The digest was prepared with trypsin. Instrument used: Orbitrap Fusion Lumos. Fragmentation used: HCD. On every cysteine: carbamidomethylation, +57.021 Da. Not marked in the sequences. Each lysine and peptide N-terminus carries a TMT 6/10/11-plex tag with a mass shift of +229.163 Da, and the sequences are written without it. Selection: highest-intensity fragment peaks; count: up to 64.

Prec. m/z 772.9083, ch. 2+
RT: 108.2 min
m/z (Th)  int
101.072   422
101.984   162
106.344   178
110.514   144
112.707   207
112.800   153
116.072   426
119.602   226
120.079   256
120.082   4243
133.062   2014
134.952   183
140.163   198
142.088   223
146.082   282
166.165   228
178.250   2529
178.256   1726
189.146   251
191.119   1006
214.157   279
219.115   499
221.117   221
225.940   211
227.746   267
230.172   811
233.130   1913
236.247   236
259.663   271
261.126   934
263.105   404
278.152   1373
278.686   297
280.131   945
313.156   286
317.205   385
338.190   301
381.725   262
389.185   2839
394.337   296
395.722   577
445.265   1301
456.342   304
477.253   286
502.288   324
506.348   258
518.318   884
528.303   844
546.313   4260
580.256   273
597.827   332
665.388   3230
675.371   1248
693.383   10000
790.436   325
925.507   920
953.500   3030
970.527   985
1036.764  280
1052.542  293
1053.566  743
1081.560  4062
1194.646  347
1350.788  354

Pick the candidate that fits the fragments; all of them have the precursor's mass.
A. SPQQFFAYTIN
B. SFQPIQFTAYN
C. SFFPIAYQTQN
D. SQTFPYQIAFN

D

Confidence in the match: confident, 99%
Peaks accounted for:
  101.07 Q immonium
  120.08 F immonium
  133.06 y1+
  191.12 AF-CO internal
  219.12 AF internal
  230.17 whole tag
  233.13 PY-CO internal
  261.13 PY internal
  263.11 y2-NH3+
  280.13 y2+
  317.21 b1+
  389.19 PYQ internal
  445.27 b2+
  518.32 a3+
  528.30 b3-H2O+
  546.31 b3+
  665.39 a4+
  675.37 b4-H2O+
  693.38 b4+
  790.44 b5+
  925.51 a6+
  953.50 b6+
  1053.57 a7+
  1081.56 b7+
  1194.65 b8+